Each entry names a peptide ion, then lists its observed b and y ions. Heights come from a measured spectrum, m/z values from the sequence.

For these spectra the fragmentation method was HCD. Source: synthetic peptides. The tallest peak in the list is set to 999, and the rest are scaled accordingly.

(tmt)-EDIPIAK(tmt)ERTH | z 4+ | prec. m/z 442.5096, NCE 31
156.077: 50 <y1>
257.124: 10 <y2>
324.193: 20 <y6^3>
359.213: 60 <b1>
394.238: 270 <y8^3>
450.267: 70 <y5^2>
474.240: 999 <b2>
485.785: 669 <y6^2>
542.327: 430 <y7^2>
587.324: 470 <b3>
590.854: 749 <y8^2>

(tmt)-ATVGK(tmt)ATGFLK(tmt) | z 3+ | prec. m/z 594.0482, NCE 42
301.207: 454 <b1>
376.276: 999 <y1>
402.255: 530 <b2>
458.305: 151 <b5^2>
489.360: 469 <y2>
493.824: 136 <b6^2>
501.323: 288 <b3>
544.347: 166 <b7^2>
558.345: 121 <b4>
572.858: 242 <b8^2>
611.900: 45 <y7^2>
636.428: 106 <y3>
640.411: 303 <y8^2>
646.392: 257 <b9^2>
689.945: 91 <y9^2>
693.450: 303 <y4>
702.934: 121 <b10^2>
740.469: 197 <y10^2>
794.497: 303 <y5>
865.534: 272 <y6>

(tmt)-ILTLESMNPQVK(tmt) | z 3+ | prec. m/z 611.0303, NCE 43
343.254: 460 <b1>
350.731: 180 <y4^2>
376.276: 999 <y1>
456.338: 460 <b2>
475.344: 909 <y2>
557.386: 759 <b3>
603.403: 330 <y3>
670.470: 370 <b4>
700.456: 589 <y4>
799.513: 539 <b5>
814.498: 30 <y5>
886.545: 310 <b6>
1131.628: 40 <b8>

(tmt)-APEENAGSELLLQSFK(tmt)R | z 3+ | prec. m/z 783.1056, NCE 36
175.119: 230 <y1>
301.207: 999 <b1>
340.226: 20 <y3^2>
383.742: 20 <y4^2>
398.260: 20 <b2>
447.772: 40 <y5^2>
504.314: 70 <y6^2>
527.303: 130 <b3>
532.377: 30 <y2>
560.856: 40 <y7^2>
617.398: 110 <y8^2>
656.345: 130 <b4>
679.445: 40 <y3>
681.919: 20 <y9^2>
725.435: 20 <y10^2>
753.946: 60 <y11^2>
766.477: 160 <y4>
770.388: 150 <b5>
789.464: 40 <y12^2>
841.425: 90 <b6>
846.486: 60 <y13^2>
894.536: 150 <y5>
898.447: 90 <b7>
911.007: 50 <y14^2>
985.479: 60 <b8>
1007.620: 200 <y6>
1024.055: 210 <y16^2>
1087.099: 100 <b16^2>
1114.521: 210 <b9>
1120.704: 110 <y7>
1227.605: 90 <b10>
1233.788: 50 <y8>
1340.690: 40 <b11>
1362.831: 30 <y9>
1449.863: 20 <y10>
1453.774: 10 <b12>
1506.884: 50 <y11>
1577.921: 20 <y12>

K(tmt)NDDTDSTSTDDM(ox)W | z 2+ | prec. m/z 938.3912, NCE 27
352.133: 999 <y2>
467.159: 340 <y3>
472.308: 220 <b2>
582.186: 230 <y4>
587.335: 300 <b3>
683.234: 230 <y5>
702.362: 380 <b4>
762.829: 490 <b12^2>
770.266: 440 <y6>
803.410: 280 <b5>
836.346: 260 <b13^2>
918.437: 879 <b6>
1005.469: 480 <b7>
1106.516: 969 <b8>
1193.548: 659 <b9>
1294.596: 290 <b10>
1409.623: 370 <b11>

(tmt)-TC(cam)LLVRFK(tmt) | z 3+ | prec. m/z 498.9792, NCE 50
331.218: 300 <b1>
376.276: 290 <y1>
491.249: 999 <b2>
502.845: 10 <y6^2>
523.344: 290 <y2>
604.333: 480 <b3>
679.445: 10 <y3>
717.417: 200 <b4>
778.514: 10 <y4>
816.485: 50 <b5>

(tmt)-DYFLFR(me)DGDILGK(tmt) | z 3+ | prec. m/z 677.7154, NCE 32
345.197: 110 <b1>
376.276: 30 <y1>
433.297: 230 <y2>
508.260: 20 <b2>
543.303: 50 <b6^2>
546.381: 200 <y3>
600.816: 130 <b7^2>
632.367: 20 <y9^2>
655.329: 70 <b3>
659.465: 519 <y4>
686.840: 999 <b9^2>
688.909: 30 <y10^2>
762.443: 30 <y11^2>
768.413: 90 <b4>
774.492: 30 <y5>
799.924: 40 <b11^2>
831.514: 90 <y6>
843.974: 110 <y12^2>
915.481: 60 <b5>
946.541: 50 <y7>

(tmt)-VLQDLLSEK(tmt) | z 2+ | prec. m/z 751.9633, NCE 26
329.239: 739 <b1>
376.276: 480 <y1>
442.323: 410 <b2>
505.318: 180 <y2>
570.381: 280 <b3>
592.350: 430 <y3>
685.408: 999 <b4>
705.434: 320 <y4>
798.492: 300 <b5>
818.518: 829 <y5>
911.576: 310 <b6>
933.545: 270 <y6>
998.608: 120 <b7>
1061.604: 310 <y7>
1127.651: 210 <b8>
1174.688: 559 <y8>

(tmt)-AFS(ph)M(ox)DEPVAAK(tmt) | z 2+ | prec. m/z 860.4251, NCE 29
301.207: 659 <b1>
376.276: 729 <y1>
447.313: 490 <y2>
448.276: 400 <b2>
615.274: 20 <b3>
617.418: 50 <y4>
714.471: 999 <y5>
843.514: 729 <y6>
877.336: 140 <b5>
958.541: 150 <y7>
1006.379: 130 <b6>
1105.576: 130 <y8>
1273.537: 30 <b9>

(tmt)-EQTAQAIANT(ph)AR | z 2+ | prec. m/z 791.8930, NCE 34
175.119: 549 <y1>
246.156: 999 <y2>
359.213: 410 <b1>
487.271: 240 <b2>
541.213: 20 <y4>
588.319: 210 <b3>
612.250: 60 <y5>
659.356: 230 <b4>
787.415: 360 <b5>
796.371: 30 <y7>
858.452: 519 <b6>
971.536: 410 <b7>
1042.573: 270 <b8>
1156.616: 200 <b9>

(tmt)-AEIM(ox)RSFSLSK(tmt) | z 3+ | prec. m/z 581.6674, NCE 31
301.207: 166 <b1>
376.276: 333 <y1>
423.739: 333 <b5^2>
430.250: 500 <b2>
463.308: 999 <y2>
527.316: 166 <y7^2>
543.334: 333 <b3>
576.392: 333 <y3>
657.376: 333 <y9^2>
663.424: 666 <y4>
690.369: 166 <b4>
810.492: 333 <y5>
897.524: 500 <y6>

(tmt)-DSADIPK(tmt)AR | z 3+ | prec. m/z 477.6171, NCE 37
175.119: 200 <y1>
246.156: 20 <y2>
345.197: 80 <b1>
350.737: 110 <y4^2>
407.279: 799 <y5^2>
432.229: 60 <b2>
464.793: 10 <y6^2>
500.311: 20 <y7^2>
503.266: 110 <b3>
543.827: 150 <y8^2>
593.348: 100 <b7^2>
618.293: 999 <b4>
628.866: 90 <b8^2>
700.467: 100 <y4>
731.377: 100 <b5>
928.578: 20 <y6>

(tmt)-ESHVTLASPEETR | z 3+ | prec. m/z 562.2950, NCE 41
175.119: 290 <y1>
276.167: 330 <y2>
292.156: 699 <b3^2>
316.156: 80 <y5^2>
341.690: 150 <b4^2>
359.213: 230 <b1>
392.214: 310 <b5^2>
405.209: 130 <y3>
446.245: 549 <b2>
448.756: 50 <b6^2>
484.274: 20 <b7^2>
534.252: 90 <y4>
583.304: 999 <b3>
631.305: 300 <y5>
682.372: 150 <b4>
718.337: 260 <y6>
783.420: 40 <b5>
789.374: 410 <y7>
896.504: 10 <b6>
902.458: 210 <y8>
1003.505: 250 <y9>
1102.574: 20 <y10>